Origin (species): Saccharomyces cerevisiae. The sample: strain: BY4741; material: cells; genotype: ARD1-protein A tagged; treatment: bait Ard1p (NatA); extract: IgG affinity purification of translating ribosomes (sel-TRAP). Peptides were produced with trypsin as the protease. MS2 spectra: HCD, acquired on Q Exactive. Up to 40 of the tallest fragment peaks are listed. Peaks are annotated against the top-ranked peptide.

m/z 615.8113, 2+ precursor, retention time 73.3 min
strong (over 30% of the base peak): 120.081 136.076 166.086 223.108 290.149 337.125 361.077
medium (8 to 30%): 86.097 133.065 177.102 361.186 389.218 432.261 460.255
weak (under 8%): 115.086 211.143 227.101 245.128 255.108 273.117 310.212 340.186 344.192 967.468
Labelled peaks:
y1 +F: 166.086
y2 +G: 223.108
b3 +AAF: 290.149
b4 +V: 389.218
b5 +A: 460.255
a2: 115.086
a5: 432.261
int. GNT-18: 255.108
int. GNT: 273.117
imm(L/I): 86.097
imm(F): 120.081
imm(Y): 136.076
Top candidate: AAFVAIGNTYGF
Confidence: strong
Formula: C59H83N13O16
Calculated monoisotopic mass: 1229.6081 Da
Precursor error: -0.0 ppm
Cleavages seen: 5 of 11
Protein: Small ribosomal subunit protein uS5 (RPS2, P25443)
Taxon: Saccharomyces cerevisiae
Measured neutral mass: 1229.608 Da
Cleavage: one end was not made by the enzyme
Order not fixed by the main ion series: A1-F3, I6-Y10